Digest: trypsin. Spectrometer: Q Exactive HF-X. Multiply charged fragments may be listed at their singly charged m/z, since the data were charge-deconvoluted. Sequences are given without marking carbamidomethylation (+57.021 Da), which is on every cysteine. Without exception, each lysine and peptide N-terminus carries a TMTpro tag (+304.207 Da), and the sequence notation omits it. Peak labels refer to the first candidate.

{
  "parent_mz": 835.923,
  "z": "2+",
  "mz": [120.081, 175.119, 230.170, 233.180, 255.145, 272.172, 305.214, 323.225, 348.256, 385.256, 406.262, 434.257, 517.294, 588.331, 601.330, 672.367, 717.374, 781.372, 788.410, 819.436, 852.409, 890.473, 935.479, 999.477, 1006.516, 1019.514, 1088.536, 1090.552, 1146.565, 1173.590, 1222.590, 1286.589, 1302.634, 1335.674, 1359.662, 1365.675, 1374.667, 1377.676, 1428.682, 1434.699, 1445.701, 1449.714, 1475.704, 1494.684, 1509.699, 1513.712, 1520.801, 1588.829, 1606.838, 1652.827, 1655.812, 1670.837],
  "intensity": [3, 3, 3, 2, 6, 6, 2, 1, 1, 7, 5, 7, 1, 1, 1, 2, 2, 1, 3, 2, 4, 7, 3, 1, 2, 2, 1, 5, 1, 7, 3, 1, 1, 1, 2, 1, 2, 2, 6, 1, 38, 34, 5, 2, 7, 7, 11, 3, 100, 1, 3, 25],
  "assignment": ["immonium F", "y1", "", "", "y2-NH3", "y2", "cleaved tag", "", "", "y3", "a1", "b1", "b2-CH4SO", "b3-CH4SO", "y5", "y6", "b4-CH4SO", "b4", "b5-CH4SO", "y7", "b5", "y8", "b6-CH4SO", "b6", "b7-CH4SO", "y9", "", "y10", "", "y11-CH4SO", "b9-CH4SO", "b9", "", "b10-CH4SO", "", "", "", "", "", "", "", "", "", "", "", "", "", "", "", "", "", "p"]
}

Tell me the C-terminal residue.
R = arginine.

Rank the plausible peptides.
EM[Oxidation]AEAFASEIPR
Probability: 0.99
Could also be: n/a

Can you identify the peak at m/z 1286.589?
m/z 1286.589, ion b9, the first 9 residues (EMAEAFASE), charge 1+.

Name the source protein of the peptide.
AP-2 complex subunit alpha (LOC103060788, A0A9F2W790), residues 66 to 77.

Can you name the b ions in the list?
b1, b4, b5, b6 and b9.

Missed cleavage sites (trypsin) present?
None present.